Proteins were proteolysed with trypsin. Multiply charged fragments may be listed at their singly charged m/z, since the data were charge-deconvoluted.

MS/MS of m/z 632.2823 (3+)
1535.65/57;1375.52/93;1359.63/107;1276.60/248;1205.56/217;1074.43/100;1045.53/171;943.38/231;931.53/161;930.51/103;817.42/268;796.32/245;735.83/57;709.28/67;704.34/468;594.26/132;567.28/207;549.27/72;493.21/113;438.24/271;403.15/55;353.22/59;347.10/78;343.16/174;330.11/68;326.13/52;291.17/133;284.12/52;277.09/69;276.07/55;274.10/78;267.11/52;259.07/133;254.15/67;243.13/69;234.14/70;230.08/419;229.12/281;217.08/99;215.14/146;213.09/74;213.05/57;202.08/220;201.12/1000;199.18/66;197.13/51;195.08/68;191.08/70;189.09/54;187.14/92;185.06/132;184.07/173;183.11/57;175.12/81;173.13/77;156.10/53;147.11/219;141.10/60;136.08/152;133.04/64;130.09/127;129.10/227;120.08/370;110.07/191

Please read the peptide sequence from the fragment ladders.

Since the precursor at m/z 632.2823 has charge 3+, its neutral mass is 1893.825 Da.

y series, reading in from the C-terminus, initial value water plus a proton (19.018):
y1 147.11: +128.09 = K
y2 234.14: +87.03 = S
y3 291.17: +57.03 = G
y4 438.24: +147.07 = F
y5 567.28: +129.04 = E
y6 704.34: +137.06 = H
y7 817.42: +113.08 = L/I
y8 930.51: +113.09 = L/I
y9 1045.53: +115.02 = D
y10 1205.56: +160.03 = C(+57.02)
y11 1276.60: +71.04 = A
MH+ minus the last y ion: 618.23 = unidentified residues

Beginning at a proton (1.007), read the b ions from the N-terminus:
b2 230.08: +229.07 = tentatively D + N, order unknown
b3 343.16: +113.08 = L/I

b 343.16 plus y 1276.60 differs from the neutral mass plus two protons by 276.08 = tentatively E + M(+15.99), order unknown

Sequence with mass gaps: (229.07 Da)L(276.08 Da)AC[+57.0215]DLLHEFGSK. Any L could be I.

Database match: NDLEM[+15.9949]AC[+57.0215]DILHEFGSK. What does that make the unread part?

229.07 Da is ND, whose residues add up to 229.070.
276.08 Da is EM[+15.9949], whose residues add up to 276.078.
Whole peptide: calculated 1893.824 Da, measured 1893.825.

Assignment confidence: very strong
Peak identities: 110.07 [imm H]; 120.08 [imm F]; 129.10 [y(1)-H2O]; 130.09 [y(1)-NH3]; 133.04 [imm C(cam)]; 147.11 [y(1)]; 201.12 [internal DL-CO]; 202.08 [a(2)]; 213.05 [b(2)-NH3]; 215.14 [internal LE-CO]; 229.12 [internal DL]; 230.08 [b(2)]; 234.14 [y(2)]; 243.13 [internal LE]; 259.07 [internal EM[+15.9949]-H2O]; 267.11 [internal HE]; 276.07 [internal C[+57.0215]D]; 277.09 [internal EM[+15.9949]]; 291.17 [y(3)]; 326.13 [b(3)-NH3]; 343.16 [b(3)]; 347.10 [internal AC[+57.0215]D]; 438.24 [y(4)]; 549.27 [y(5)-H2O]; 567.28 [y(5)]; 704.34 [y(6)]; 817.42 [y(7)]; 930.51 [y(8)]; 1045.53 [y(9)]; 1205.56 [y(10)]; 1276.60 [y(11)]; 1359.63 [y(12)-CH4SO]; 1535.65 [y(13)-NH3]